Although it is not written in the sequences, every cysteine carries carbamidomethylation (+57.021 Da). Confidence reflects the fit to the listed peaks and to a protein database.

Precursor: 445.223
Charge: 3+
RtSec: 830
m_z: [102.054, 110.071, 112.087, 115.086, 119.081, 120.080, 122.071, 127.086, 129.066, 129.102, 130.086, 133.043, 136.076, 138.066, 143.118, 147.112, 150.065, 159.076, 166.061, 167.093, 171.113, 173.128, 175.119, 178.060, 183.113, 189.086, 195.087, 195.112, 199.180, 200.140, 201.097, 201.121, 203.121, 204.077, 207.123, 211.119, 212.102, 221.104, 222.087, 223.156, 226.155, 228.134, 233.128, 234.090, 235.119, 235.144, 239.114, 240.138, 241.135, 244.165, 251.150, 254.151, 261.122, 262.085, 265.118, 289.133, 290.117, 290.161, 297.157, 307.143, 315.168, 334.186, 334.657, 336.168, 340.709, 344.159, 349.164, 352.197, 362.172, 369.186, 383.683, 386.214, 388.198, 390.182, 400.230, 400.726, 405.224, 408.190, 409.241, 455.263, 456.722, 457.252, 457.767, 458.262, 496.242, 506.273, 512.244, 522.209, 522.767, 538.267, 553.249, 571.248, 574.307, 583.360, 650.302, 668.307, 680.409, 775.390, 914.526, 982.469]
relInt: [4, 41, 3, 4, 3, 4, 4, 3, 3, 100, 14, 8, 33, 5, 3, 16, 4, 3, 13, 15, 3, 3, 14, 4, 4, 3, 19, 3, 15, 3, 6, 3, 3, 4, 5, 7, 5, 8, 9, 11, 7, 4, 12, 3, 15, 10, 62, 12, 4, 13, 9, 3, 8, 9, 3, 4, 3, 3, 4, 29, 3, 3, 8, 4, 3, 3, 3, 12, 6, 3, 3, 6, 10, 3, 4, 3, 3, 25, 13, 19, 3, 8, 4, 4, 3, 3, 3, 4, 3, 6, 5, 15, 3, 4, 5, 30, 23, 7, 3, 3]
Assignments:
| m/z | ion |
|---|---|
| 102.05 | immonium E |
| 110.07 | immonium H |
| 129.10 | y1-18 |
| 130.09 | y1-17 |
| 133.04 | immonium C(cam) |
| 136.08 | immonium Y |
| 147.11 | y1 |
| 211.12 | a2 |
| 221.10 | b2-18 |
| 239.11 | b2 |
| 289.13 | y2-18 |
| 290.12 | y2-17 |
| 297.16 | internal GEK-18 |
| 307.14 | y2 |
| 315.17 | internal GEK |
| 334.19 | b3-18 |
| 334.66 | y5^2+ |
| 344.16 | internal PYT-18 |
| 352.20 | b3 |
| 362.17 | internal PYT |
| 390.18 | y3-18 |
| 408.19 | y3 |
| 538.27 | b5 |
| 553.25 | y4-18 |
| 571.25 | y4 |
| 650.30 | y5-18 |
| 668.31 | y5 |
| 982.47 | y8 |
Suggested sequence: THIGEKPYTCK
Confidence: secure, 99%
Chemical formula: C58H92N16O18S
Calculated mass: 1332.6496 Da
Share of listed intensity explained: 51%

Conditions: Conditions of this sample: run type: standard. Frag. method: HCD. Sample: chemically synthesised peptides.